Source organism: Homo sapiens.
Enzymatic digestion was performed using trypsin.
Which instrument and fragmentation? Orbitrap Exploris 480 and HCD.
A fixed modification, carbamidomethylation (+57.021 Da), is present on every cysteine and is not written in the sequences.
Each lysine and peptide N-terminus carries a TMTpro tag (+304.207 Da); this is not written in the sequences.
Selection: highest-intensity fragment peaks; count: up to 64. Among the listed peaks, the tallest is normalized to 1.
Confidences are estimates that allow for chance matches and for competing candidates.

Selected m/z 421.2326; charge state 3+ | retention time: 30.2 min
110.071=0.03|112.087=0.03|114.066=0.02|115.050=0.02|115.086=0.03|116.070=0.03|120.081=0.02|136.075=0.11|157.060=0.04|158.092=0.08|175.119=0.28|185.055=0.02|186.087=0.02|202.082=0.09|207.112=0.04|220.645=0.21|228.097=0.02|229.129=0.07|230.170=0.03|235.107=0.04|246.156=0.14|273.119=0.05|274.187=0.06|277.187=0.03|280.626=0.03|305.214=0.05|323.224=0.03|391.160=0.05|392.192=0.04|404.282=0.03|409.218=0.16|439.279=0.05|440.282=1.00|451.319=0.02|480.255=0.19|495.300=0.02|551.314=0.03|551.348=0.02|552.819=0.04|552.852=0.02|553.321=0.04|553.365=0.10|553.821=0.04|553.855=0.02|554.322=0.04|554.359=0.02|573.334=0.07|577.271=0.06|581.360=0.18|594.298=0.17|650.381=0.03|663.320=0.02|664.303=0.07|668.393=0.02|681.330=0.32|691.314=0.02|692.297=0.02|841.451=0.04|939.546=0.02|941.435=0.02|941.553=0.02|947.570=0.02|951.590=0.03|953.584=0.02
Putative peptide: YLSNAYAR
Probability correct: 99%
Mods: only the fixed ones
Monoisotopic mass: 1260.6787 Da
Intensity explained: 72%
From protein: Chloride intracellular channel protein 1 (CLIC1, O00299)
Location: 209-216
Taxon: Homo sapiens
Peaks accounted for:
112.087,imm. R-NH3
136.075,imm. Y
158.092,y1-NH3
175.119,y1
186.087,int NA
202.082,int SN
207.112,int AY-CO
229.129,y2-NH3
235.107,int AY
246.156,y2
273.119,int SNA
305.214,intact tag
392.192,y3-NH3
409.218,y3
440.282,a1
480.255,y4
553.365,a2
577.271,y5-NH3
581.360,b2
594.298,y5
650.381,b3-H2O
663.320,y6-H2O
664.303,y6-NH3
668.393,b3
681.330,y6